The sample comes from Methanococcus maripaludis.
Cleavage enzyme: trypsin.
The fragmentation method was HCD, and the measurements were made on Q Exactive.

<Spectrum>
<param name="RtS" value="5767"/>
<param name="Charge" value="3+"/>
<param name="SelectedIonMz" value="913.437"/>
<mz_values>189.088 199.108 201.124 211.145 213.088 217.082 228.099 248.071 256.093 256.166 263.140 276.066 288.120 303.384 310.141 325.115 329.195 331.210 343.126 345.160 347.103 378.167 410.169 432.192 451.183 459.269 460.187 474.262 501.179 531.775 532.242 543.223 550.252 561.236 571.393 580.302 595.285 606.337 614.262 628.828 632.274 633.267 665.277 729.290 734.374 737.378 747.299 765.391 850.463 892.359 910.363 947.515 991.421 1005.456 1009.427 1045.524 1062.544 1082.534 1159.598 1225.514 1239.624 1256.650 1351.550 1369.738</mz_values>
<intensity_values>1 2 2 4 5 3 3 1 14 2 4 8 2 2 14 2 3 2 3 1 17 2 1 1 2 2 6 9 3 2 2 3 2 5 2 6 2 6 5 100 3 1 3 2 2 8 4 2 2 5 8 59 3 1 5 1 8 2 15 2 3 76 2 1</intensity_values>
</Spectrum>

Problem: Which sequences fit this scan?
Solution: DC[Carbamidomethyl]ALTADYVDTGSIPPDPIMFQGVR - very strong, 99%

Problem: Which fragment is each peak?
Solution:
189.088: DT-CO internal
201.124: SI internal
211.145: IP internal
213.088: PD internal
217.082: DT internal
248.071: a2
263.140: YV internal
276.066: b2
288.120: TAD internal
310.141: PPD internal
331.210: y3
345.160: C[Carbamidomethyl]AL internal
347.103: b3
378.167: DYV internal
432.192: a4
451.183: TADY internal
459.269: y4
460.187: b4
474.262: y8++
531.775: y9++
543.223: b5-H2O
561.236: b5
580.302: y10++
606.337: y5
614.262: b6-H2O
628.828: y11++
632.274: b6
729.290: b7-H2O
737.378: y6
747.299: b7
850.463: y7
892.359: b8-H2O
910.363: b8
947.515: y8
991.421: b9-H2O
1009.427: b9
1045.524: y9-NH3
1062.544: y9
1159.598: y10
1225.514: b11
1239.624: y11-NH3
1256.650: y11
1351.550: b13-H2O
1369.738: y12

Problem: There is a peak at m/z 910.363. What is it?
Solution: The peak at m/z 910.363 is the ion b8, which here means the first 8 residues (DCALTADY), charge 1+.